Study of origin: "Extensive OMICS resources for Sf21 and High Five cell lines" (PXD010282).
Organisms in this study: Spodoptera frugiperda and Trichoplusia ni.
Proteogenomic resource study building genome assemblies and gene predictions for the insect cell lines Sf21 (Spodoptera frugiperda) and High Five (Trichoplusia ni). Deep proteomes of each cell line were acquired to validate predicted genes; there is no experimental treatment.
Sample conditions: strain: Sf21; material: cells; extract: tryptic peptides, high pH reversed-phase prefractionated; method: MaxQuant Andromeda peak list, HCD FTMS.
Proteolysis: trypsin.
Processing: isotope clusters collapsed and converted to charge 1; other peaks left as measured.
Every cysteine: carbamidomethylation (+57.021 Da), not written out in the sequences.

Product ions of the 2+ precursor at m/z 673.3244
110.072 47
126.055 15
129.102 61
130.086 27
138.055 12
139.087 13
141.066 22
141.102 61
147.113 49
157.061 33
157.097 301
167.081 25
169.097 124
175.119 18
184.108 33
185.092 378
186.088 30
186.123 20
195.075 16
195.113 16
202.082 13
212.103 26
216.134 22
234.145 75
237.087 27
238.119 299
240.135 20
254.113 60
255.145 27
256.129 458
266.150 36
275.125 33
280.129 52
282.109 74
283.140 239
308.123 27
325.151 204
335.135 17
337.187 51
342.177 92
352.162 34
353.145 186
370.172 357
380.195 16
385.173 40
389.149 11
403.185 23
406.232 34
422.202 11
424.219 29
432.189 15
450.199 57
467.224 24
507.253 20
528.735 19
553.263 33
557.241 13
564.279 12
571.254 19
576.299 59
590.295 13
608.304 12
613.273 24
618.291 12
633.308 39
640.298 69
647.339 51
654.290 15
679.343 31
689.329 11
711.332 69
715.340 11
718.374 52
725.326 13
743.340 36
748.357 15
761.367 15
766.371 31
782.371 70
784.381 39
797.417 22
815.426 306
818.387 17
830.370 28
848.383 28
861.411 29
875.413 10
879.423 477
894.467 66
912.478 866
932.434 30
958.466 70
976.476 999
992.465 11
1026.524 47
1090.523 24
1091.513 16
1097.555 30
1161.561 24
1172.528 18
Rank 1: SPANPPAASM[Oxidation]TASK, almost certain, 99%
Modified residues: oxidation on M10 | Calculated mass: 1344.6344 Da | Intensity explained: 82% | Backbone bonds with an ion: 11 of 13 | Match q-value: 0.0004 | Protein: Nuclear pore complex protein Nup153 (LOC118267598, A0A9R0EIW8) | Location: 572-585 | Species: Spodoptera frugiperda | Order not shown by the fragments: S1-P2, T11-A12
Peak annotations: y1 147.113, y2 234.145, y4 406.232, y5 553.263, y6 640.298, y7 711.332, y8 782.371, y9 879.423, y10 976.476, y11 1090.523, y12 1161.561, b2 185.092, b3 256.129, b4 370.172, b5 467.224, b6 564.279, y1-H2O 129.102, y1-NH3 130.086, y2-H2O 216.134, y6-CH4SO 576.299, y7-CH4SO 647.339, y8-CH4SO 718.374, y9-CH4SO 815.426, y9-H2O 861.411, y10-CH4SO 912.478, y10-H2O 958.466, y11-CH4SO 1026.524, y12-CH4SO 1097.555, b2-H2O 167.081, b3-H2O 238.119, b4-H2O 352.162, b4-NH3 353.145, b5-NH3 450.199, b7-NH3 618.291, b8-NH3 689.329, a2 157.097, a4 342.177, internal-PA-CO 141.102, internal-PA 169.097, internal-NP-CO 184.108, internal-AN 186.088, internal-PP 195.113, internal-NP 212.103, internal-PAA 240.135, internal-PPA 266.150, internal-PAN 283.140, internal-PPAA 337.187, internal-PANP 380.195, internal-PPAAS 424.219, internal-PPAASM[Oxidation] 571.254